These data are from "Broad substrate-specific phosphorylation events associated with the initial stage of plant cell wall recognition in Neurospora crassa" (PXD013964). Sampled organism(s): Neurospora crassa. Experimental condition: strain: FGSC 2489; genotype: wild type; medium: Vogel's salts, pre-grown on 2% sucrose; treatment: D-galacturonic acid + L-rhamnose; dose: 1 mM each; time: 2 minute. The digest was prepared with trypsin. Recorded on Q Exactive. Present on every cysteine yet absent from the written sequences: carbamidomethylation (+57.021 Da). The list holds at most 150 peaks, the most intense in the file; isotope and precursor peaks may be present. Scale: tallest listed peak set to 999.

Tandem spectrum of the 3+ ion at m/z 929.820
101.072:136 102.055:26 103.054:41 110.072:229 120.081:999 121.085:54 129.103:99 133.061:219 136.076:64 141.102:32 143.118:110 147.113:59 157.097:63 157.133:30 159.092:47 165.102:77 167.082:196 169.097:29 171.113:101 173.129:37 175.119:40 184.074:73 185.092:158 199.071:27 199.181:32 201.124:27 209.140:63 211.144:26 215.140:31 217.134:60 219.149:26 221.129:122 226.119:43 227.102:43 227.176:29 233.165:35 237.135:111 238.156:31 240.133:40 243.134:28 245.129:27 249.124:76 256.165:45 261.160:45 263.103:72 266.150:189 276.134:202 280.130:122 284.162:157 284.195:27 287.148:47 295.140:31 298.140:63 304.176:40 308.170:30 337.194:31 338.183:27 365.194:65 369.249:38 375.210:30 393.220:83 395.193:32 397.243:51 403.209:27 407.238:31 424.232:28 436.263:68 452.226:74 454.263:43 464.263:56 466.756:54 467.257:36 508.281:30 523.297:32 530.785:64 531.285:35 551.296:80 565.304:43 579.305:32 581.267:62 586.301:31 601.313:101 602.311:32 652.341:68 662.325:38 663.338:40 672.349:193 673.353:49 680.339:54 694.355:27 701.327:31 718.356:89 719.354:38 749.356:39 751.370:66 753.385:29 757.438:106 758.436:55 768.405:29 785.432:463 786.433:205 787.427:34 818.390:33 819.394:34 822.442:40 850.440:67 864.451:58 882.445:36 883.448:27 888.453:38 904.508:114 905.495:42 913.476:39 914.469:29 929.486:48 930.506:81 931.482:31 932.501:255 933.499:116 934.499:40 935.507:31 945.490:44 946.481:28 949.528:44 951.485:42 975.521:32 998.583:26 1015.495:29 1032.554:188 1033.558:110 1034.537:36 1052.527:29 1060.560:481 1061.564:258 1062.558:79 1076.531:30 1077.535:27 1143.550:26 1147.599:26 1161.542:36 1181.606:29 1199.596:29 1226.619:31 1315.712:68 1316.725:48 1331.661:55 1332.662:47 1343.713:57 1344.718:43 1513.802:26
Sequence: FRAPEALFQPSVLGLESGGIHVTTFN, 99%
Mods: none; Calculated mass: 2786.4392 Da; Bond coverage: 17 of 25; From protein: Actin (act, P78711); Location: 255-280; Organism: Neurospora crassa; Measured neutral mass: 2786.438 Da; Residues whose order the peaks leave open: F1-R2, P4-E5, S11-V12, E16-S17, G19-I20, H21-T24
Identified fragments: 101.072: immonium Q, 102.055: immonium E, 110.072: immonium H, 120.081: immonium F, 121.085: immonium F iso1, 133.061: y1, 141.102: internal-AP-28, 143.118: internal-LG-28, 157.097: internal-PS-28, 167.082: internal-PS-18, 169.097: internal-AP, 171.113: internal-LG, 173.129: internal-VT-28, 185.092: internal-PS, 201.124: internal-VT, 209.140: internal-HV-28, 215.140: internal-LE-28, 221.129: internal-TF-28, 226.119: internal-QP, 227.102: internal-PE, 233.165: internal-LF-28, 237.135: internal-HV, 243.134: internal-LE, 249.124: internal-TF, 261.160: internal-LF, 263.103: y2-17, 266.150: internal-PSV-18, 276.134: internal-FQ, 280.130: y2, 284.162: internal-PSV, 284.195: internal-LGL, 287.148: b2-17, 298.140: internal-APE, 304.176: b2, 308.170: internal-GIH, 338.183: internal-HVT, 365.194: internal-GGIH, 375.210: b3, 393.220: b7^2, 397.243: internal-PSVL, 407.238: internal-GIHV, 454.263: b4-18, 466.756: b8^2, 467.257: b8^2 iso1, 530.785: b9^2, 531.285: b9^2 iso1, 579.305: b10^2, 601.313: b5, 602.311: b5 iso1, 672.349: b6, 673.353: b6 iso1, 701.327: y6-17, 718.356: y6, 719.354: y6 iso1, 757.438: a7, 758.436: a7 iso1, 768.405: b7-17, 785.432: b7, 786.433: b7 iso1, 864.451: y17^2, 888.453: y8, 904.508: a8, 913.476: b17-17^2, 932.501: b8, 933.499: b8 iso1, 934.499: b8 iso2, 935.507: b8 iso3, 945.490: y9, 1015.495: y10-17, 1060.560: b9, 1061.564: b9 iso1, 1062.558: b9 iso2, 1143.550: y11-18, 1161.542: y11, 1226.619: b11-18, 1315.712: a12, 1316.725: a12 iso1, 1331.661: y13, 1332.662: y13 iso1, 1343.713: b12, 1344.718: b12 iso1, 1513.802: b14